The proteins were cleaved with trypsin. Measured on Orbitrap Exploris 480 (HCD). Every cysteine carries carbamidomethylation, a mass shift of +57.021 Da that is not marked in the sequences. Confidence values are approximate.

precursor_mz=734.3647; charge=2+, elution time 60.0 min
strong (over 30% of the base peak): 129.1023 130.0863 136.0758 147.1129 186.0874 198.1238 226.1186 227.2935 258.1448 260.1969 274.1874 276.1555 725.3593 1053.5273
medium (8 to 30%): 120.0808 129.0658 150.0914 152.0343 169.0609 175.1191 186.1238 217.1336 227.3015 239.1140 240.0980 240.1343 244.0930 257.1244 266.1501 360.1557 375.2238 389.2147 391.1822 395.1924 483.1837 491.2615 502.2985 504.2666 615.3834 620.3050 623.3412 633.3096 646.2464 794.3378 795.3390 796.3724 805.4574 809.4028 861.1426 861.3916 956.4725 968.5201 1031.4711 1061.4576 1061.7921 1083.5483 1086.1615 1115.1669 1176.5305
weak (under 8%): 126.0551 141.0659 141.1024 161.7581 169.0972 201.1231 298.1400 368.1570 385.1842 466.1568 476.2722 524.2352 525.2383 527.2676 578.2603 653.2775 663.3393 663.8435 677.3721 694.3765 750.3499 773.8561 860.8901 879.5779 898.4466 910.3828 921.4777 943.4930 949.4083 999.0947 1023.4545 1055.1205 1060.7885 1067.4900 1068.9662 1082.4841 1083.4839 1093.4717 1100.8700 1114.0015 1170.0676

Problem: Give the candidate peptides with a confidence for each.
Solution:
  QQQDYW(+3.99)LIDVR (very likely, 90%)

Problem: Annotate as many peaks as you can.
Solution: 725.3593 parent-H2O²⁺ | 274.1874 y2 | 136.0758 immonium Y | 805.4574 y6 | 389.2147 y3 | 483.1837 b4-NH3 | 615.3834 y5 | 968.5201 y7 | 1083.5483 y8 | 1176.5305 b9-H2O | 175.1191 y1 | 240.0980 b2-NH3 | 502.2985 y4 | 646.2464 b5-NH3 | 257.1244 b2 | 239.1140 b2-H2O | 949.4083 b7-NH3 | 368.1570 b3-NH3 | 385.1842 b3

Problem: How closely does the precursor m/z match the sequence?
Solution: Calculated m/z: 734.3650; error: -0.4 ppm.